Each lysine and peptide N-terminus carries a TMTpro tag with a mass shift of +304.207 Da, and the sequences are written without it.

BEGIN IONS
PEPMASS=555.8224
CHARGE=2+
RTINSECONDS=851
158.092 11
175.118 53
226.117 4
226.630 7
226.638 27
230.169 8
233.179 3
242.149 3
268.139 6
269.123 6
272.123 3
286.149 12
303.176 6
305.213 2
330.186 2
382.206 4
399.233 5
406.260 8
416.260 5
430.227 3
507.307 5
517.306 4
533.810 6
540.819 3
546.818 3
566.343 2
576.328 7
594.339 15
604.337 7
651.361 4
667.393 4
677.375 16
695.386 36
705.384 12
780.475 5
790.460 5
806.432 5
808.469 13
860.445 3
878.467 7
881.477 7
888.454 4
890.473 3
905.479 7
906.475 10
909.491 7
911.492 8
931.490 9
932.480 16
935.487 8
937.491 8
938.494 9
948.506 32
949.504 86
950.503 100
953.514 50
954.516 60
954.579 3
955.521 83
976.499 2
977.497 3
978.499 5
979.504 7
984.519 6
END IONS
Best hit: TTSTLQR
Confidence: 99%
Alternatives: none
Elemental formula: C40[13C]7H84N12[15N]2O16
Calculated mass: 1109.6365 Da
Precursor error: -5.6 ppm
Backbone bonds with an ion: 6 of 6
From protein: Myomesin-1 (Myom1, Q62234)
Species: Mus musculus
Order taken from the database: none
Annotation: 158.092 = y1-NH3 | 175.118 = y1 | 286.149 = y2-NH3 | 303.176 = y2 | 305.213 = tag ion | 399.233 = y3-NH3 | 406.260 = b1 | 416.260 = y3 | 430.227 = int. STLQ | 507.307 = b2 | 517.306 = y4 | 546.818 = parent-H2O 2+ | 566.343 = a3 | 576.328 = b3-H2O | 594.339 = b3 | 604.337 = y5 | 667.393 = a4 | 677.375 = b4-H2O | 695.386 = b4 | 705.384 = y6 | 780.475 = a5 | 790.460 = b5-H2O | 808.469 = b5

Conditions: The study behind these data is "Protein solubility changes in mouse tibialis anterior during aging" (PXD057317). Derived from Mus musculus. The study examines age-related changes in protein solubility (the insoluble proteome) in mouse tibialis anterior muscle. Soluble and insoluble tissue fractions from mice of different ages were labelled with 18-plex TMT, pooled, and fractionated before LC-MS/MS. Conditions of this sample: material: tibialis anterior muscle; fraction: 54. The proteins underwent trypsin digestion. Instrument = Orbitrap Exploris 480; fragmentation = HCD.